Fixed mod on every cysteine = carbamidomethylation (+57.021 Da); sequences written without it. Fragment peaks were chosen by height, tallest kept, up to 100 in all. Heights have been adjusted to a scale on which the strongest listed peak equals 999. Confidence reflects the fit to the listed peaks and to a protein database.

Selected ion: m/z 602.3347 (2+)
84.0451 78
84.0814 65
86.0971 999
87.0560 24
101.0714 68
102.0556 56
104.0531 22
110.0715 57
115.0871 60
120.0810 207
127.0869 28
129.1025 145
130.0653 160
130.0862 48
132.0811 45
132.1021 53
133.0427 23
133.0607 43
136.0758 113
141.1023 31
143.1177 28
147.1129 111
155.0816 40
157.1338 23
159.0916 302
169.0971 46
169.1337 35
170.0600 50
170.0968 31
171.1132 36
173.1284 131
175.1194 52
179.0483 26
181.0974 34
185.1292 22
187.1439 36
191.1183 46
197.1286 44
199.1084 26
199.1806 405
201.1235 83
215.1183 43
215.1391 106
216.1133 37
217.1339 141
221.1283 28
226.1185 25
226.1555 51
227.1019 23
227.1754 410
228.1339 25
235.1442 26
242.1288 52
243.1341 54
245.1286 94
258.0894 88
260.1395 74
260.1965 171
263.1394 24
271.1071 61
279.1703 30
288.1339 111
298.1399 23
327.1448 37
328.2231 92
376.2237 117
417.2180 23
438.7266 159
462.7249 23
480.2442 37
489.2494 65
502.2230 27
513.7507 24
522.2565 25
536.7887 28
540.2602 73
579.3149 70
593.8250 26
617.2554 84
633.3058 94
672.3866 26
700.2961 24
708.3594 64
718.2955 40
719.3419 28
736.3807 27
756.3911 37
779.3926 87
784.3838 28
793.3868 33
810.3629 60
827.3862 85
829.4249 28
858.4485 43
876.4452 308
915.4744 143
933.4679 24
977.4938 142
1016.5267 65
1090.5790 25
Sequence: ILTPAEGFDLK
Match confidence: 0.99
PTMs: none
Formula: C56H90N12O17
Error: +0.1 ppm
Bond coverage: 8 of 10
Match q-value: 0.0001
Taxon: Giardia intestinalis
Ion assignments: 84.0451 = immonium E-H2O | 84.0814 = immonium K-NH3 | 86.0971 = immonium L/I | 102.0556 = immonium E | 120.0810 = immonium F | 129.1025 = y1-H2O+ | 130.0862 = y1-NH3+ | 141.1023 = int(PA-CO) | 147.1129 = y1+ | 169.0971 = int(PA) | 171.1132 = int(TP-CO) | 181.0974 = int(TP-H2O) | 187.1439 = int(LT-CO) | 197.1286 = int(LT-H2O) | 199.1084 = int(TP) | 199.1806 = a2+ | 215.1391 = int(LT) | 227.1754 = b2+ | 260.1965 = y2+ | 298.1399 = int(PAE) | 328.2231 = b3+ | 438.7266 = y8++ | 480.2442 = y9-H2O++ | 489.2494 = y9++ | 536.7887 = y10-H2O++ | 579.3149 = y5+ | 593.8250 = precursor-NH3++ | 617.2554 = int(PAEGFD) | 708.3594 = y6+ | 779.3926 = y7+ | 876.4452 = y8+ | 977.4938 = y9+ | 1090.5790 = y10+

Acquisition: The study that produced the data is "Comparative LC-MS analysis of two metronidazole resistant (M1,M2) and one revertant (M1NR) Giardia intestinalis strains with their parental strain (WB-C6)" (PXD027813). This one is from Giardia lamblia ATCC 50803. Sample conditions: material: trophozoite cells; medium: TYI-S-33; strain: WB-C6; genotype: parental, metronidazole sensitive. Digestion was done with trypsin. Which instrument and fragmentation? Q Exactive Plus and HCD.